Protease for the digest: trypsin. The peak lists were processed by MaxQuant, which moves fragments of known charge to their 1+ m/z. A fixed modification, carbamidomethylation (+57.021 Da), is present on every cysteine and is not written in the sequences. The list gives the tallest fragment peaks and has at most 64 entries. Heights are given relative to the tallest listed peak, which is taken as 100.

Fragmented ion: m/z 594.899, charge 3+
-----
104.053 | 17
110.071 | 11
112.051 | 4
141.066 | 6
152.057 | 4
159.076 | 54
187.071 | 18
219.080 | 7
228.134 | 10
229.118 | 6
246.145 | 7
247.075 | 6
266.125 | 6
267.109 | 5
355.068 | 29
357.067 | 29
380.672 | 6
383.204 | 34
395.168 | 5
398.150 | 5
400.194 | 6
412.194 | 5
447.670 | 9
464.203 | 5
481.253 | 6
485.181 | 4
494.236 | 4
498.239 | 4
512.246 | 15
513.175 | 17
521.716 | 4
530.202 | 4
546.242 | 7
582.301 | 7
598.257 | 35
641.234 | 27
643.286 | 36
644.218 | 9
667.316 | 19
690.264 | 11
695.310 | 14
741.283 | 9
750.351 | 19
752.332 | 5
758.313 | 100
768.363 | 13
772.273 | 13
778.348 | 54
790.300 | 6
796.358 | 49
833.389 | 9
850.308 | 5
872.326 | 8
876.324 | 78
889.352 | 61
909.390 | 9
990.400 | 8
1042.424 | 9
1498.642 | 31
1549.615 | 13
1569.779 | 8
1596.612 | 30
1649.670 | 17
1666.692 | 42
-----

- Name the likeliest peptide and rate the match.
  DAGRES(+79.97)PTMDMEHQV (prob. 0.99)

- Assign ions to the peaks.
  246.15 -> y2+ | 383.20 -> y3+ | 512.25 -> y4+ | 643.29 -> y5+ | 758.31 -> y6+ | 889.35 -> y7+ | 990.40 -> y8+ | 1596.61 -> y13+ | 187.07 -> b2+ | 400.19 -> b4+ | 447.67 -> b8++ | 228.13 -> y2-H2O+ | 229.12 -> y2-NH3+ | 494.24 -> y4-H2O+ | 741.28 -> y6-NH3+ | 872.33 -> y7-NH3+ | 1498.64 -> y13-H3PO4+ | 790.30 -> y13-NH3++ | 598.26 -> b6-H3PO4+ | 695.31 -> b7-H3PO4+ | 796.36 -> b8-H3PO4+ | 876.32 -> b8-H2O+ | 464.20 -> b9-H3PO4++ | 1042.42 -> b10-H3PO4+ | 521.72 -> b10-H3PO4++ | 159.08 -> a2+ | 219.08 -> int. MD-CO | 247.08 -> int. MD | 266.13 -> int. HQ | 267.11 -> int. EH | 395.17 -> int. EHQ | 398.15 -> int. MEH | 513.18 -> int. DMEH | 104.05 -> M immonium | 110.07 -> H immonium

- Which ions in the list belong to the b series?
  b2, b4 and b8.

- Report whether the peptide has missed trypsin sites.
  missed=1; after R4.

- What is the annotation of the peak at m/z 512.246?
  The ion observed at m/z 512.246 is y4+. It represents the last 4 residues (EHQV), charge 1+.

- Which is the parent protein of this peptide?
  ADAM10 endopeptidase (A0A913XV00), residues 698 to 712.